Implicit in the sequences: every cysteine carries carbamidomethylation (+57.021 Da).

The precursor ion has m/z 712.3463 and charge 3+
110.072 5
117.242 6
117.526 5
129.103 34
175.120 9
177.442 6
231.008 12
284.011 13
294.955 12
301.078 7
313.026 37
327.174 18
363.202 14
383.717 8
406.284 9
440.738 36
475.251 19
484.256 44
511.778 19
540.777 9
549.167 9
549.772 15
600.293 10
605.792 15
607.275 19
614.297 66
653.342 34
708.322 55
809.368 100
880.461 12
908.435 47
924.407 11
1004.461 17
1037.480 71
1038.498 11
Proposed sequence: KGTSAAHLNSMEVTTEDTSR
Probability: 0.99
Chemical formula: C85H143N27O35S
Error: +9.8 ppm
Intensity explained: 69%
From protein: Uncharacterized protein C11orf24 (C11orf24, Q96F05)
Position in protein: 67-86
Protein's organism: Homo sapiens
Stretches of unproven order: K1-H7, E16-D17, T18-S19
Annotation:
ion	m/z
y7	809.368
y9	1037.480
b12^2	614.297
y6	708.322
y8	908.435
b10^2	484.256
b9^2	440.738
b7	653.342
b10-H2O^2	475.251
y5	607.275
b7^2	327.174
b11^2	549.772
y3	363.202
y1	175.120
b8^2	383.717
immonium H	110.072

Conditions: Sample organism: Homo sapiens. The fragments were produced by HCD.